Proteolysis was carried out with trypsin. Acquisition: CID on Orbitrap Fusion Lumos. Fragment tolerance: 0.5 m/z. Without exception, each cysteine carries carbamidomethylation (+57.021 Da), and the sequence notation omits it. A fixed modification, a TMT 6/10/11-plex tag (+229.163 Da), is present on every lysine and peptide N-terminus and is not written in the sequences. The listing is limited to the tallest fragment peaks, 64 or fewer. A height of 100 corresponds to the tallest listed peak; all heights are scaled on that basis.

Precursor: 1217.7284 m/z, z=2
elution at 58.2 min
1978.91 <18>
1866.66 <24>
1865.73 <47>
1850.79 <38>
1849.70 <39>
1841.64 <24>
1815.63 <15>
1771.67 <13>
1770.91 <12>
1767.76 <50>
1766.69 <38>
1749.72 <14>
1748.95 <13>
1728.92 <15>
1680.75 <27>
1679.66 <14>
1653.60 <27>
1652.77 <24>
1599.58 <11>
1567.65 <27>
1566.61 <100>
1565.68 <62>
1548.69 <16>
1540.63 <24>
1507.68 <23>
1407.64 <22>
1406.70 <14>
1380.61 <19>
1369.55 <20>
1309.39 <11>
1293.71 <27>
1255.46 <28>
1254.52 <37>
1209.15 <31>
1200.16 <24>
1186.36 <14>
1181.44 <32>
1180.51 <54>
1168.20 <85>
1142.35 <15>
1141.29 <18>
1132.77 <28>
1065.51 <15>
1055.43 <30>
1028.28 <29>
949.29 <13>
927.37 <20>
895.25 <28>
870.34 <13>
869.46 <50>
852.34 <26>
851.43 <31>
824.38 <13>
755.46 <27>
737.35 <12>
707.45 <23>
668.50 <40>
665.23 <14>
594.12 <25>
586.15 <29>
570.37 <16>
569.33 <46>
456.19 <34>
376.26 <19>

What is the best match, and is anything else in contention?
LLIVSNPVDILTYVAW[Dioxidation]K
Certainty: 90%

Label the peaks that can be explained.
{"y1": 376.26, "b2": 456.19, "b3": 569.33, "b3 M+1": 570.37, "y2": 594.12, "y3": 665.23, "b4": 668.50, "b5-H2O": 737.35, "b5": 755.46, "b6-H2O": 851.43, "b6": 869.46, "b6 M+1": 870.34, "y5": 927.37, "b7-NH3": 949.29, "y6": 1028.28, "b8": 1065.51, "y7": 1141.29, "y7 M+1": 1142.35, "b9": 1180.51, "b9 M+1": 1181.44, "y8": 1254.52, "y8 M+1": 1255.46, "b10": 1293.71, "y9": 1369.55, "b11": 1406.70, "b12": 1507.68, "y11-NH3": 1548.69, "y11": 1565.68, "b13-H2O": 1652.77, "y12": 1679.66, "y13": 1766.69, "y13 M+1": 1767.76, "y14": 1865.73, "y14 M+1": 1866.66, "y15": 1978.91}

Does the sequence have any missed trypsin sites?
No.

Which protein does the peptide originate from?
L-lactate dehydrogenase A chain (LDHA, P00338), residues 133 to 149 (other genes whose proteins hold it: 1).

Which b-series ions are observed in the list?
b2, b3, b4, b5, b6, b8, b9, b10, b11 and b12.